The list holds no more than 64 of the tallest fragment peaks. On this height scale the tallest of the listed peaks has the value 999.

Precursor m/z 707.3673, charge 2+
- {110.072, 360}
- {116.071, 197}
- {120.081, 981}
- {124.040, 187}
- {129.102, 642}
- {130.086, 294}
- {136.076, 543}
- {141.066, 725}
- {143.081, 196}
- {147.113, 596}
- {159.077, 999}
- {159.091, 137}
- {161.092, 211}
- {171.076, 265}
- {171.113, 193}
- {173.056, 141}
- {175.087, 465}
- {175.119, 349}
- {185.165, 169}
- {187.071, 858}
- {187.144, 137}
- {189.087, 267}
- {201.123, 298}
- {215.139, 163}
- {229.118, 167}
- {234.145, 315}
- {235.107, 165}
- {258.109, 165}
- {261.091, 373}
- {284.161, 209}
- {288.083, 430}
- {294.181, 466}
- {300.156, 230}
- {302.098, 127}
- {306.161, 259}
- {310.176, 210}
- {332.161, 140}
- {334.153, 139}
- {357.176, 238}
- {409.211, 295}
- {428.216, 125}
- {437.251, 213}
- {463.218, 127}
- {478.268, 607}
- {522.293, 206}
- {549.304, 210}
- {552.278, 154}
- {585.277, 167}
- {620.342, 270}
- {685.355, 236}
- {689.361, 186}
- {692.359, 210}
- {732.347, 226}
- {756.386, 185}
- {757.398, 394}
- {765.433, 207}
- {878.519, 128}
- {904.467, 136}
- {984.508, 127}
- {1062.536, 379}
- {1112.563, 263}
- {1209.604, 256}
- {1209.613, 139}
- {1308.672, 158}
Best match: STLGADIAYIDFK [99%]
Modifications: none
Bonds covered: 9 of 12
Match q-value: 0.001
Protein match: La protein homolog (LOC118273541, A0A2H1VAV5)
Protein's organism: Spodoptera frugiperda
Neutral mass: 1412.720 Da
Specificity: one end was not made by the enzyme
Peak annotations:
ion	m/z
imm(F)	120.081
y1-H2O	129.102
y1	147.113
imm(Y)	136.076
y2	294.181
y3	409.211
y1-NH3	130.086
b2	189.087
b2-H2O	171.076
y10	1112.563
internal LGAD	357.176
y5	685.355
internal ADI	300.156
a2	161.092
b3-H2O	284.161
y4	522.293
y6	756.386
y12-H2O	1308.672
internal DIAY	463.218
y8	984.508

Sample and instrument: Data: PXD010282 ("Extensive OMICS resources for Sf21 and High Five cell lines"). Species in the dataset: Spodoptera frugiperda and Trichoplusia ni. Recorded for this sample: strain: Sf21; material: cells; extract: tryptic peptides, high pH reversed-phase prefractionated; method: MaxQuant Andromeda peak list, HCD FTMS. Digestion was done with trypsin. Fragment peaks have been charge-reduced to 1+ wherever their charge could be determined.